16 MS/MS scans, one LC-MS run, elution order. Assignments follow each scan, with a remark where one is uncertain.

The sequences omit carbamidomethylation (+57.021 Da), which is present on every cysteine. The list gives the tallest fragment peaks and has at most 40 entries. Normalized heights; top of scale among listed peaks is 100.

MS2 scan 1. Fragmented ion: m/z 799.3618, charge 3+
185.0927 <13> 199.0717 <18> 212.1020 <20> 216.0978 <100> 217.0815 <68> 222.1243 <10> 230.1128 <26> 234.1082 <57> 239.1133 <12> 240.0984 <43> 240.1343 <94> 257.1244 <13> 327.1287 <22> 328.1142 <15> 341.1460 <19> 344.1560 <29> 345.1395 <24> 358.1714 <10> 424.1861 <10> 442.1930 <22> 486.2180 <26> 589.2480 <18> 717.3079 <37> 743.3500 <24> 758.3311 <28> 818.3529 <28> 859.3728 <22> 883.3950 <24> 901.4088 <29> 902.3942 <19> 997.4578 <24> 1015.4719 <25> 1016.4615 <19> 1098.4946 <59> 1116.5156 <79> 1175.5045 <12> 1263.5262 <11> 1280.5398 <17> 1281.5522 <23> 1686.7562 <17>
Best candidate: EKPTTADGTNTPSSSTEQTTQQS
Match confidence: 0.60
Alternatives: another sequence or form 0.40
Precursor neutral mass: 2395.064 Da
Annotation:
| m/z | ion |
|---|---|
| 234.1082 | y2 |
| 1280.5398 | y12 |
| 743.3500 | b7 |
| 901.4088 | b9 |
| 1015.4719 | b10 |
| 1116.5156 | b11 |
| 216.0978 | y2-H2O |
| 217.0815 | y2-NH3 |
| 344.1560 | y3-H2O |
| 345.1395 | y3-NH3 |
| 1263.5262 | y12-NH3 |
| 240.1343 | b2-H2O |
| 883.3950 | b9-H2O |
| 997.4578 | b10-H2O |
| 1098.4946 | b11-H2O |
| 1686.7562 | b17-H2O |
| 185.0927 | int. PS |
| 212.1020 | int. QT-H2O |
| 230.1128 | int. QT |
| 257.1244 | int. QQ |
| 358.1714 | int. TQQ |
| 486.2180 | int. PTTAD |
| 1281.5522 | y12+i |

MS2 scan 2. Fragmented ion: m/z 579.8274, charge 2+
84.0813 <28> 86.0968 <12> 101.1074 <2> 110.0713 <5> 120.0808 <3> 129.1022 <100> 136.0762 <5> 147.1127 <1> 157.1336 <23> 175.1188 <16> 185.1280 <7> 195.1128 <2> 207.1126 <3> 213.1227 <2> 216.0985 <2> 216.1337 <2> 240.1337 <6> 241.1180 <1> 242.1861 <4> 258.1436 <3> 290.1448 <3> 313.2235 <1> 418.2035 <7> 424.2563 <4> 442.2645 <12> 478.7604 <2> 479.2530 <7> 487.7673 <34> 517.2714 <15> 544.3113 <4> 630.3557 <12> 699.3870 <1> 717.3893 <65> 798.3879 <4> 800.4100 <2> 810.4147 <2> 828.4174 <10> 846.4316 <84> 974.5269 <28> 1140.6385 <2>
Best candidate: ALKESLVQDR
Match confidence: 0.99
Modified residues: none
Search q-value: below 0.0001
Precursor neutral mass: 1157.640 Da
Annotation:
| m/z | ion |
|---|---|
| 175.1188 | y1 |
| 290.1448 | y2 |
| 418.2035 | y3 |
| 517.2714 | y4 |
| 630.3557 | y5 |
| 717.3893 | y6 |
| 846.4316 | y7 |
| 974.5269 | y8 |
| 487.7673 | y8(2+) |
| 544.3113 | y9(2+) |
| 185.1280 | b2 |
| 313.2235 | b3 |
| 442.2645 | b4 |
| 828.4174 | y7-H2O |
| 478.7604 | y8-H2O(2+) |
| 479.2530 | y8-NH3(2+) |
| 424.2563 | b4-H2O |
| 157.1336 | a2 |
| 240.1337 | int. KE-H2O |
| 242.1861 | int. LK |
| 258.1436 | int. KE |
| 84.0813 | imm K-NH3 |
| 86.0968 | imm L/I |
| 101.1074 | imm K |

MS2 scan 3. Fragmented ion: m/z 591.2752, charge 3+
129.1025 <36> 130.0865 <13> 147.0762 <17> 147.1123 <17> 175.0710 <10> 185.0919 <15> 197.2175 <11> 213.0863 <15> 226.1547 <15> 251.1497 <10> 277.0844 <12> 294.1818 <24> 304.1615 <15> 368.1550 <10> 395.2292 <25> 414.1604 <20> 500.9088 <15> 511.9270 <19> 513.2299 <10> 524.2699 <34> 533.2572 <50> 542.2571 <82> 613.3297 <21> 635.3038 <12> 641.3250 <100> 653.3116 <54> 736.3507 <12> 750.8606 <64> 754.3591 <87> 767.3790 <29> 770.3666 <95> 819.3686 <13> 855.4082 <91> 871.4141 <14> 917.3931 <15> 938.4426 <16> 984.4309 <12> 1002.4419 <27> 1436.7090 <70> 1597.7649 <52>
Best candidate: KPSGGDVEM[+15.9949]TTEETFK
Match confidence: 0.99
Modified residues: oxidation on M9
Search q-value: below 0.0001
Precursor neutral mass: 1770.804 Da
Annotation:
| m/z | ion |
|---|---|
| 147.1123 | y1 |
| 294.1818 | y2 |
| 395.2292 | y3 |
| 524.2699 | y4 |
| 653.3116 | y5 |
| 754.3591 | y6 |
| 855.4082 | y7 |
| 1002.4419 | y8 |
| 226.1547 | b2 |
| 542.2571 | b6 |
| 641.3250 | b7 |
| 770.3666 | b8 |
| 917.3931 | b9 |
| 129.1025 | y1-H2O |
| 130.0865 | y1-NH3 |
| 635.3038 | y5-H2O |
| 736.3507 | y6-H2O |
| 938.4426 | y8-CH4SO |
| 984.4309 | y8-H2O |
| 613.3297 | a7 |
| 185.0919 | int. PS |
| 277.0844 | int. EM[+15.9949] |
| 414.1604 | int. PSGGD |
| 513.2299 | int. PSGGDV |

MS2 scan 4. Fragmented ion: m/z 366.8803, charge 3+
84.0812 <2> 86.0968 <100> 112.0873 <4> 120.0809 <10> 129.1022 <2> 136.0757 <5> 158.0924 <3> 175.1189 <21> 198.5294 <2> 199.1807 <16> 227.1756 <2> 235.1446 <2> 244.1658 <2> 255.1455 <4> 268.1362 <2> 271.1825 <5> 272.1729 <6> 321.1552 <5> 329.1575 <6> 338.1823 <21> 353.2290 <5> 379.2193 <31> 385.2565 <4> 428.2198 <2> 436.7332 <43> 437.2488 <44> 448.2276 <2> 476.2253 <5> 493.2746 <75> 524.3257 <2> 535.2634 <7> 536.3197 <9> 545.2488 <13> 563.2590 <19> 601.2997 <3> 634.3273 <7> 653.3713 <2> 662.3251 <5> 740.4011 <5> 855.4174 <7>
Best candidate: ILDSERLPR
Match confidence: 0.99
Modified residues: none
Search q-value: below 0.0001
Precursor neutral mass: 1097.619 Da
Annotation:
| m/z | ion |
|---|---|
| 175.1189 | y1 |
| 272.1729 | y2 |
| 385.2565 | y3 |
| 271.1825 | y4(2+) |
| 379.2193 | y6(2+) |
| 436.7332 | y7(2+) |
| 493.2746 | y8(2+) |
| 227.1756 | b2 |
| 158.0924 | y1-NH3 |
| 255.1455 | y2-NH3 |
| 524.3257 | y4-NH3 |
| 653.3713 | y5-NH3 |
| 740.4011 | y6-NH3 |
| 428.2198 | y7-NH3(2+) |
| 199.1807 | a2 |
| 86.0968 | imm L/I |
| 112.0873 | imm R-NH3 |
Probable co-eluting peptide: GRDFSVVYR (3+), giving b3 329.1575, y2 338.1823, y3 437.2488, b4 476.2253, y4 536.3197, b5 563.2590, b6 662.3251

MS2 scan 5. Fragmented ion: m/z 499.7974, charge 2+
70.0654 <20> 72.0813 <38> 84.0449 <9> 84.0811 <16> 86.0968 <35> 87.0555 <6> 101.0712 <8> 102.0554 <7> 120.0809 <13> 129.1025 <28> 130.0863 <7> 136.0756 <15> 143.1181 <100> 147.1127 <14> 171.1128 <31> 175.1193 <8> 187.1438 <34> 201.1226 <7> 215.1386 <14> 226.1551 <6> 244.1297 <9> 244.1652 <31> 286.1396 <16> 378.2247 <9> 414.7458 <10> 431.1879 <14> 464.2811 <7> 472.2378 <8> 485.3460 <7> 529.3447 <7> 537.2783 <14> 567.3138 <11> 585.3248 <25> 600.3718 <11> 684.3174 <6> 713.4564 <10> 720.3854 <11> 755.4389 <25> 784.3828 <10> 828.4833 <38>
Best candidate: AVDLDKLPK
Match confidence: 0.99
Modified residues: none
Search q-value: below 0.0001
Precursor neutral mass: 997.580 Da
Annotation:
| m/z | ion |
|---|---|
| 147.1127 | y1 |
| 244.1652 | y2 |
| 485.3460 | y4 |
| 600.3718 | y5 |
| 713.4564 | y6 |
| 828.4833 | y7 |
| 414.7458 | y7(2+) |
| 464.2811 | y8(2+) |
| 171.1128 | b2 |
| 286.1396 | b3 |
| 755.4389 | b7 |
| 129.1025 | y1-H2O |
| 130.0863 | y1-NH3 |
| 226.1551 | y2-H2O |
| 143.1181 | a2 |
| 244.1297 | int. DK |
| 472.2378 | int. DLDK |
| 70.0654 | imm P |
| 72.0813 | imm V |
| 84.0811 | imm K-NH3 |
| 86.0968 | imm L/I |

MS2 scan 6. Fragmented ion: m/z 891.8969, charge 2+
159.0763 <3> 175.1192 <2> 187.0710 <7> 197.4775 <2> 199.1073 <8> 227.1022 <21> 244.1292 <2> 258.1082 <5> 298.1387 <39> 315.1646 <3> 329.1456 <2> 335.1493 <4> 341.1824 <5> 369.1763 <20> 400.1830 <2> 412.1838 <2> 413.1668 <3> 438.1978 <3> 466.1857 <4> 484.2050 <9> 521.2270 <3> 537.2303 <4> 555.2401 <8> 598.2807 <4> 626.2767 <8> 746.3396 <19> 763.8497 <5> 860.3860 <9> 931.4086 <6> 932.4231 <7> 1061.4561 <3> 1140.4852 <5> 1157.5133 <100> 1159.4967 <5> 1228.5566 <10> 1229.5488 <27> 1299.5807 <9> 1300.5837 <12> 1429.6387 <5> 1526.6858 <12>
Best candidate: DAAPEAAPEANPQWCR
Match confidence: 0.99
Modified residues: only the fixed ones
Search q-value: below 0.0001
Precursor neutral mass: 1781.779 Da
Annotation:
| m/z | ion |
|---|---|
| 175.1192 | y1 |
| 335.1493 | y2 |
| 521.2270 | y3 |
| 746.3396 | y5 |
| 860.3860 | y6 |
| 931.4086 | y7 |
| 1157.5133 | y9 |
| 1228.5566 | y10 |
| 1299.5807 | y11 |
| 187.0710 | b2 |
| 258.1082 | b3 |
| 484.2050 | b5 |
| 555.2401 | b6 |
| 626.2767 | b7 |
| 1140.4852 | y9-NH3 |
| 537.2303 | b6-H2O |
| 159.0763 | a2 |
| 598.2807 | a7 |
| 199.1073 | int. PE-CO |
| 227.1022 | int. PE |
| 298.1387 | int. APE |
| 369.1763 | int. AAPE |
| 412.1838 | int. PEAN |
| 1300.5837 | y11+i |

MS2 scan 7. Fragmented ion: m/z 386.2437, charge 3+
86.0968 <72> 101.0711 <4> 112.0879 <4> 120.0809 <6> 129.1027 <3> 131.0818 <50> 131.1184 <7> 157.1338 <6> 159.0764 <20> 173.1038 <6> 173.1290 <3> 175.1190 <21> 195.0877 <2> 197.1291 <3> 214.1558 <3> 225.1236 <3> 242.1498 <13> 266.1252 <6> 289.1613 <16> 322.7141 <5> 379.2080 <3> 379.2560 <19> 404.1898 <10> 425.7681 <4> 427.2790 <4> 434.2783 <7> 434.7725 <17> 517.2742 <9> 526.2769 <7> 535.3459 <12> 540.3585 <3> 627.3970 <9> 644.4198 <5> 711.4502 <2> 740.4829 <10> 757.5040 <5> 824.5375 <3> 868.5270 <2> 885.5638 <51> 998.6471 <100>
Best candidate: SALQLSLLRR
Match confidence: 0.99
Modified residues: none
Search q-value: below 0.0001
Precursor neutral mass: 1155.709 Da
Annotation:
| m/z | ion |
|---|---|
| 175.1190 | y1 |
| 644.4198 | y5 |
| 322.7141 | y5(2+) |
| 757.5040 | y6 |
| 379.2560 | y6(2+) |
| 885.5638 | y7 |
| 998.6471 | y8 |
| 535.3459 | y9(2+) |
| 159.0764 | b2 |
| 427.2790 | y3-NH3 |
| 540.3585 | y4-NH3 |
| 627.3970 | y5-NH3 |
| 740.4829 | y6-NH3 |
| 434.2783 | y7-H2O(2+) |
| 434.7725 | y7-NH3(2+) |
| 131.0818 | a2 |
| 214.1558 | int. LQ-CO |
| 242.1498 | int. LQ |
| 86.0968 | imm L/I |
| 101.0711 | imm Q |
| 112.0879 | imm R-NH3 |
Probable co-eluting peptide: GHALFLLDNR (3+), giving b2 195.0877, b3 266.1252, y2 289.1613, b4 379.2080, y3 404.1898, y4 517.2742, b5 526.2769

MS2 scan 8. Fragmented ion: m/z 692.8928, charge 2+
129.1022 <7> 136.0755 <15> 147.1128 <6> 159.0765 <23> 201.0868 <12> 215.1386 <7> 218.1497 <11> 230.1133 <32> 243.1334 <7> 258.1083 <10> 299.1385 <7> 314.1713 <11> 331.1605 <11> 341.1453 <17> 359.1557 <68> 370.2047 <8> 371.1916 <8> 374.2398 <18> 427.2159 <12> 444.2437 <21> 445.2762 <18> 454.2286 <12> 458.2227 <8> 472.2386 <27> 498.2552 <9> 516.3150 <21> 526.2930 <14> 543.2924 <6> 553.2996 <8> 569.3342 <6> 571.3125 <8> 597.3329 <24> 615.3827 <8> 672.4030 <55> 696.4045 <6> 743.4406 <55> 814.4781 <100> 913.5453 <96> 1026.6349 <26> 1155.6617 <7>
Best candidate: TGAEIVAAGVAAGVAK
Match confidence: 0.99
Modified residues: none
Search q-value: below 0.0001
Precursor neutral mass: 1383.771 Da
Annotation:
| m/z | ion |
|---|---|
| 147.1128 | y1 |
| 218.1497 | y2 |
| 374.2398 | y4 |
| 445.2762 | y5 |
| 516.3150 | y6 |
| 615.3827 | y7 |
| 672.4030 | y8 |
| 743.4406 | y9 |
| 814.4781 | y10 |
| 913.5453 | y11 |
| 1026.6349 | y12 |
| 159.0765 | b2 |
| 230.1133 | b3 |
| 359.1557 | b4 |
| 472.2386 | b5 |
| 571.3125 | b6 |
| 129.1022 | y1-H2O |
| 569.3342 | y13-H2O(2+) |
| 341.1453 | b4-H2O |
| 454.2286 | b5-H2O |
| 553.2996 | b6-H2O |
| 331.1605 | a4 |
| 444.2437 | a5 |
| 201.0868 | int. AE |
| 215.1386 | int. EI-CO |
| 243.1334 | int. EI |
| 258.1083 | int. GAE |
| 314.1713 | int. AEI |
| 371.1916 | int. GAEI |

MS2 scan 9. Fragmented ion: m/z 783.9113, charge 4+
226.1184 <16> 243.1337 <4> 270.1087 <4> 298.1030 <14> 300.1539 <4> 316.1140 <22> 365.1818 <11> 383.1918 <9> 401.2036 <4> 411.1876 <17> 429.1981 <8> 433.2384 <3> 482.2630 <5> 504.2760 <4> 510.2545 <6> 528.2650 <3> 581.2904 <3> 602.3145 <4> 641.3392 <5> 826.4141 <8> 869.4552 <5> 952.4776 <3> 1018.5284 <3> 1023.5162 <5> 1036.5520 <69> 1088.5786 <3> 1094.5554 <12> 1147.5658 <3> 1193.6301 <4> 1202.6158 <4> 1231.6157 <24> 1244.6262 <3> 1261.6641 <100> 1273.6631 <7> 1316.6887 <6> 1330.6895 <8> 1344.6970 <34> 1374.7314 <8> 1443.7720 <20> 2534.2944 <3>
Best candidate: EGELVAANPLADRDVAHLPQPINAHAGAASK
Match confidence: 0.90
Modified residues: none
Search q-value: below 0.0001
Precursor neutral mass: 3131.616 Da
Annotation:
| m/z | ion |
|---|---|
| 433.2384 | y5 |
| 504.2760 | y6 |
| 641.3392 | y7 |
| 826.4141 | y9 |
| 1036.5520 | y11 |
| 1261.6641 | y13 |
| 1374.7314 | y14 |
| 2534.2944 | y25 |
| 316.1140 | b3 |
| 429.1981 | b4 |
| 528.2650 | b5 |
| 1018.5284 | y11-H2O |
| 1147.5658 | y12-NH3 |
| 1244.6262 | y13-NH3 |
| 298.1030 | b3-H2O |
| 411.1876 | b4-H2O |
| 510.2545 | b5-H2O |
| 581.2904 | b6-H2O |
| 1202.6158 | b23-NH3(2+) |
| 401.2036 | a4 |
| 226.1184 | int. PQ |
| 243.1337 | int. EL |
| 300.1539 | int. GEL |

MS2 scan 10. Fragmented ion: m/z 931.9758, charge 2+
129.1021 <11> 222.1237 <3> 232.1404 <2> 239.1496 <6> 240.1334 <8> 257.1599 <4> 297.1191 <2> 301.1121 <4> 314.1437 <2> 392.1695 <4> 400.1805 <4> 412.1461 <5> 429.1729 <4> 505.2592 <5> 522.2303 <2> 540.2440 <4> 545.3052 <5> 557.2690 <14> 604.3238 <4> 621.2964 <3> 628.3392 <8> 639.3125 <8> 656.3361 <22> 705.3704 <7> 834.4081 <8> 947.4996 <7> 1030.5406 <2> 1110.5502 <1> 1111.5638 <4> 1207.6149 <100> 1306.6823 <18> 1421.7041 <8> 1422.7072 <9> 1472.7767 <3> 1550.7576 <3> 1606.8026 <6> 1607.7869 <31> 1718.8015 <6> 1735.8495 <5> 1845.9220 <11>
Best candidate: KQGQDVPYLETVICGR
Match confidence: 0.99
Modified residues: only the fixed ones
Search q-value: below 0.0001
Precursor neutral mass: 1861.937 Da
Annotation:
| m/z | ion |
|---|---|
| 232.1404 | y2 |
| 392.1695 | y3 |
| 505.2592 | y4 |
| 604.3238 | y5 |
| 705.3704 | y6 |
| 834.4081 | y7 |
| 947.4996 | y8 |
| 1110.5502 | y9 |
| 1207.6149 | y10 |
| 1306.6823 | y11 |
| 1421.7041 | y12 |
| 1606.8026 | y14 |
| 257.1599 | b2 |
| 557.2690 | b5 |
| 656.3361 | b6 |
| 239.1496 | b2-H2O |
| 240.1334 | b2-NH3 |
| 540.2440 | b5-NH3 |
| 639.3125 | b6-NH3 |
| 628.3392 | a6 |
| 301.1121 | int. GQD |
| 314.1437 | int. QGQ |
| 400.1805 | int. GQDV |
| 429.1729 | int. QGQD |
| 1422.7072 | y12+i |

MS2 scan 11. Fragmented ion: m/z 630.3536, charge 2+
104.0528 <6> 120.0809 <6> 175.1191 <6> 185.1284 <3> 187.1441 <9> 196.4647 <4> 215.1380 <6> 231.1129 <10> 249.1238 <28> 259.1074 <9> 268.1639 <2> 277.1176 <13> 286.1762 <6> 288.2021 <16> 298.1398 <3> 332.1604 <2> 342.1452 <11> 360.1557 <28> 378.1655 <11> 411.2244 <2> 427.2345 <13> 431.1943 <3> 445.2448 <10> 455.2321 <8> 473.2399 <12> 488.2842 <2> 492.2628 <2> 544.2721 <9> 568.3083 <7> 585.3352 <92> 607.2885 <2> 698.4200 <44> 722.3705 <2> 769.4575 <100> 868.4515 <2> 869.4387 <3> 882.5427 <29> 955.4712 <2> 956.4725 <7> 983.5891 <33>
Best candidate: EFTIALPAEIR
Match confidence: 0.99
Modified residues: none
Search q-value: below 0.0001
Precursor neutral mass: 1258.693 Da
Annotation:
| m/z | ion |
|---|---|
| 175.1191 | y1 |
| 288.2021 | y2 |
| 488.2842 | y4 |
| 585.3352 | y5 |
| 698.4200 | y6 |
| 769.4575 | y7 |
| 882.5427 | y8 |
| 983.5891 | y9 |
| 277.1176 | b2 |
| 378.1655 | b3 |
| 568.3083 | y5-NH3 |
| 259.1074 | b2-H2O |
| 360.1557 | b3-H2O |
| 473.2399 | b4-H2O |
| 544.2721 | b5-H2O |
| 249.1238 | a2 |
| 185.1284 | int. IA |
| 187.1441 | int. TI-CO |
| 215.1380 | int. TI |
| 268.1639 | int. TIA-H2O |
| 286.1762 | int. TIA |
| 298.1398 | int. PAE |
| 411.2244 | int. LPAE |
| 120.0809 | imm F |

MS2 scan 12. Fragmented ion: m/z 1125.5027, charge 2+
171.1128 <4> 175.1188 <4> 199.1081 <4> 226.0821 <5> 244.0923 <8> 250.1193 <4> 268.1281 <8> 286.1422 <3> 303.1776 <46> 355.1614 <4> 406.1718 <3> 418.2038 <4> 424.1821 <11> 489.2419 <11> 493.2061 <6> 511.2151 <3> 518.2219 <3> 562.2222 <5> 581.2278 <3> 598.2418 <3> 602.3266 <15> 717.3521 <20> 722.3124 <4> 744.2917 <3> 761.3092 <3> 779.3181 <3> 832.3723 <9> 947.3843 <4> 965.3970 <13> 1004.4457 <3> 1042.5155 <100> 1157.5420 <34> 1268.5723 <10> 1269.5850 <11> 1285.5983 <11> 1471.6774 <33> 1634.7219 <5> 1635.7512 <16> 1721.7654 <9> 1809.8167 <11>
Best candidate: ENPTSSYWQDPLDDIADQR
Match confidence: 0.99
Modified residues: none
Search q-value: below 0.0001
Precursor neutral mass: 2248.991 Da
Annotation:
| m/z | ion |
|---|---|
| 175.1188 | y1 |
| 303.1776 | y2 |
| 418.2038 | y3 |
| 489.2419 | y4 |
| 602.3266 | y5 |
| 717.3521 | y6 |
| 832.3723 | y7 |
| 1042.5155 | y9 |
| 1157.5420 | y10 |
| 1285.5983 | y11 |
| 1471.6774 | y12 |
| 1721.7654 | y14 |
| 244.0923 | b2 |
| 779.3181 | b7 |
| 965.3970 | b8 |
| 1268.5723 | y11-NH3 |
| 226.0821 | b2-H2O |
| 424.1821 | b4-H2O |
| 511.2151 | b5-H2O |
| 598.2418 | b6-H2O |
| 761.3092 | b7-H2O |
| 947.3843 | b8-H2O |
| 171.1128 | int. PT-CO |
| 199.1081 | int. PT |
| 722.3124 | int. PTSSYW |
| 1269.5850 | y11-NH3+i |

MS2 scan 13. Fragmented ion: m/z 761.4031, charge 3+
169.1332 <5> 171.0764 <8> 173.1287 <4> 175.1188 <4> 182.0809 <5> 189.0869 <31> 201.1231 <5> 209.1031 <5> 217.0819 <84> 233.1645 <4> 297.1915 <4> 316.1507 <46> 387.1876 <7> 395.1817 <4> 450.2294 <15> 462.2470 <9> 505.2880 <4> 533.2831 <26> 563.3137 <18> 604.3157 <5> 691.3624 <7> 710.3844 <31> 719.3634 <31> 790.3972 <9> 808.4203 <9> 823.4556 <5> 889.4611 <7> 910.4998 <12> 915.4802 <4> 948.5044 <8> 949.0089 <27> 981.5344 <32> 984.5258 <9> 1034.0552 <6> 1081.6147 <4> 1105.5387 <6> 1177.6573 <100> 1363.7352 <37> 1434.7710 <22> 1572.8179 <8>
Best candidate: SEVAPGGIHAWPVASLFLSTSR
Match confidence: 0.99
Modified residues: none
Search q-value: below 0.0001
Precursor neutral mass: 2281.187 Da
Annotation:
| m/z | ion |
|---|---|
| 175.1188 | y1 |
| 450.2294 | y4 |
| 563.3137 | y5 |
| 710.3844 | y6 |
| 910.4998 | y8 |
| 981.5344 | y9 |
| 1177.6573 | y11 |
| 1363.7352 | y12 |
| 1434.7710 | y13 |
| 948.5044 | y18(2+) |
| 217.0819 | b2 |
| 316.1507 | b3 |
| 387.1876 | b4 |
| 1105.5387 | b11 |
| 1572.8179 | b16 |
| 189.0869 | a2 |
| 173.1287 | int. SL-CO |
| 201.1231 | int. SL |
| 209.1031 | int. HA |
| 395.1817 | int. HAW |
| 462.2470 | int. PGGIH |
| 533.2831 | int. PGGIHA |

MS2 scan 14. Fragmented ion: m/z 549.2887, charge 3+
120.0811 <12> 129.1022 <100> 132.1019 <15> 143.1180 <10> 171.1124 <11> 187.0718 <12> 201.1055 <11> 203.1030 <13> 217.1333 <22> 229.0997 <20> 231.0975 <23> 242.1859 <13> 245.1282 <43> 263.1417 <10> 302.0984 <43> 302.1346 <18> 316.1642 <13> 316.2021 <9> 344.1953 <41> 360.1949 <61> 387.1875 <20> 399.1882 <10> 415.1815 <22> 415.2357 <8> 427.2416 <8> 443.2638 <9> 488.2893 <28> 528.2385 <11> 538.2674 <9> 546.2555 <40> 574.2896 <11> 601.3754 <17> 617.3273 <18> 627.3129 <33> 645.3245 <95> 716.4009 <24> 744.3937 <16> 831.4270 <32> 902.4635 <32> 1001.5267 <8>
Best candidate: TEAPFVVADDLKPML
Match confidence: 0.99
Modified residues: none
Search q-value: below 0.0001
Precursor neutral mass: 1644.844 Da
Annotation:
| m/z | ion |
|---|---|
| 132.1019 | y1 |
| 263.1417 | y2 |
| 360.1949 | y3 |
| 488.2893 | y4 |
| 601.3754 | y5 |
| 716.4009 | y6 |
| 831.4270 | y7 |
| 902.4635 | y8 |
| 1001.5267 | y9 |
| 231.0975 | b2 |
| 302.1346 | b3 |
| 399.1882 | b4 |
| 546.2555 | b5 |
| 645.3245 | b6 |
| 744.3937 | b7 |
| 627.3129 | b6-H2O |
| 203.1030 | a2 |
| 617.3273 | a6 |
| 143.1180 | int. VA-CO |
| 171.1124 | int. VA |
| 187.0718 | int. AD |
| 201.1055 | int. PM-CO |
| 217.1333 | int. PF-CO |
| 229.0997 | int. PM |
| 242.1859 | int. LK |
| 245.1282 | int. PF |
| 302.0984 | int. ADD |
| 316.1642 | int. APF |
| 344.1953 | int. PFV |
| 415.1815 | int. ADDL |
| 415.2357 | int. APFV |
| 443.2638 | int. PFVV |
| 120.0811 | imm F |

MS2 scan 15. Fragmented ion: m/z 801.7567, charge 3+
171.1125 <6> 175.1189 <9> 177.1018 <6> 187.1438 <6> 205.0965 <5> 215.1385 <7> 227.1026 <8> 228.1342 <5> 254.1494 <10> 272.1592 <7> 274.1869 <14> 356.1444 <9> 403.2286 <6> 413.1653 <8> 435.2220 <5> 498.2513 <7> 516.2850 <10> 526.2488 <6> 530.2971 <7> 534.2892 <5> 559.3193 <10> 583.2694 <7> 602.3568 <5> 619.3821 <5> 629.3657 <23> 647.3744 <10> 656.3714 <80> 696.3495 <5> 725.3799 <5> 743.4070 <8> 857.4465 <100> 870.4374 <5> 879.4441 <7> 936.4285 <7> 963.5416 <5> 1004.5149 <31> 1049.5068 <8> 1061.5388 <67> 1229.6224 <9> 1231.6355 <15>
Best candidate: LGTLYVPEEGIGLGFGGSPGVEVR
Match confidence: 0.99
Modified residues: none
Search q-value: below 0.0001
Precursor neutral mass: 2402.248 Da
Annotation:
| m/z | ion |
|---|---|
| 175.1189 | y1 |
| 274.1869 | y2 |
| 403.2286 | y3 |
| 559.3193 | y5 |
| 656.3714 | y6 |
| 743.4070 | y7 |
| 857.4465 | y9 |
| 1004.5149 | y10 |
| 1061.5388 | y11 |
| 1231.6355 | y13 |
| 171.1125 | b2 |
| 272.1592 | b3 |
| 647.3744 | b6 |
| 870.4374 | y18-NH3(2+) |
| 254.1494 | b3-H2O |
| 530.2971 | b5-H2O |
| 629.3657 | b6-H2O |
| 619.3821 | a6 |
| 177.1018 | int. GF-CO |
| 187.1438 | int. TL-CO |
| 205.0965 | int. GF |
| 215.1385 | int. TL |
| 227.1026 | int. PE |
| 228.1342 | int. GIG |
| 356.1444 | int. PEE |
| 413.1653 | int. PEEG |
| 435.2220 | int. GTLY |
| 526.2488 | int. PEEGI |
| 583.2694 | int. PEEGIG |

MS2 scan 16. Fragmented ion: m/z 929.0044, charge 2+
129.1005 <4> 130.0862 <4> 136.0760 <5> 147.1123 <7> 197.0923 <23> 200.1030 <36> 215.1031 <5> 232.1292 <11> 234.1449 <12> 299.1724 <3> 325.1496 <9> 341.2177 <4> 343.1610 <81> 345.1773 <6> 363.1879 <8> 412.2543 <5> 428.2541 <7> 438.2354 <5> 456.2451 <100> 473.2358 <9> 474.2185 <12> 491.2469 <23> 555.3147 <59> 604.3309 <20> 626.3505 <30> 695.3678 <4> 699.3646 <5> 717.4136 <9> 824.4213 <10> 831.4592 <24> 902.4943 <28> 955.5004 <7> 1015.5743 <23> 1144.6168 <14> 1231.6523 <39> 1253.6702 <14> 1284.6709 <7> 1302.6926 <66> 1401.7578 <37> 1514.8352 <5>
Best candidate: [+42.0106]-TAQLVASELANLIQESK
Match confidence: 0.99
Modified residues: acetylation on the N-terminus
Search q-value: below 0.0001
Precursor neutral mass: 1855.994 Da
Annotation:
| m/z | ion |
|---|---|
| 147.1123 | y1 |
| 234.1449 | y2 |
| 363.1879 | y3 |
| 491.2469 | y4 |
| 604.3309 | y5 |
| 717.4136 | y6 |
| 831.4592 | y7 |
| 902.4943 | y8 |
| 1015.5743 | y9 |
| 1144.6168 | y10 |
| 1231.6523 | y11 |
| 1302.6926 | y12 |
| 1401.7578 | y13 |
| 1514.8352 | y14 |
| 215.1031 | b2 |
| 343.1610 | b3 |
| 456.2451 | b4 |
| 555.3147 | b5 |
| 626.3505 | b6 |
| 955.5004 | b9 |
| 1253.6702 | b12 |
| 129.1005 | y1-H2O |
| 130.0862 | y1-NH3 |
| 345.1773 | y3-H2O |
| 473.2358 | y4-H2O |
| 474.2185 | y4-NH3 |
| 1284.6709 | y12-H2O |
| 197.0923 | b2-H2O |
| 325.1496 | b3-H2O |
| 438.2354 | b4-H2O |
| 695.3678 | b7-H2O |
| 824.4213 | b8-H2O |
| 200.1030 | int. AQ |
| 299.1724 | int. LAN |
| 341.2177 | int. QLV |
| 412.2543 | int. AQLV |

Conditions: The sample material stems from Sordaria macrospora. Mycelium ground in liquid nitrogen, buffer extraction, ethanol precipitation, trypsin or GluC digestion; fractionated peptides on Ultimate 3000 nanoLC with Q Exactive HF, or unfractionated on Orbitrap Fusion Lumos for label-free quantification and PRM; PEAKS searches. Sample details: strain: R19027 (wild type); genotype: wild type; genome: PRJNA391581; material: mycelium; time: 7 days; medium: BMM liquid medium; method: trypsin digestion, pH 8. Digestion of the proteins employed trypsin.